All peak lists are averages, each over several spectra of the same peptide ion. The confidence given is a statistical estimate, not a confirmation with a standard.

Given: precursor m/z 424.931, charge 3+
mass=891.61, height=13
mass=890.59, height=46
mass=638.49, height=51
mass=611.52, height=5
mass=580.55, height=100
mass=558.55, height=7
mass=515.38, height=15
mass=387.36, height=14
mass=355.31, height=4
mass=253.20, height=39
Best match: ILRPTGYAIIR 90%
Modified residues: none | Formula: C59H101N17O14 | Calculated mass: 1271.7714 Da | Backbone bonds with an ion: 3 of 10 | Residues the ladder does not order: L2-R3, P4-G6, Y7-R11
Assignments:
a3: 355.31
y10+++: 387.36
y10++: 580.55
b6: 638.49
y8: 890.59
y8 13C: 891.61

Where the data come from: The specimen is from Zea mays. Which fragmentation method? HCD. MS2 resolution: low (0.5 m/z tolerance).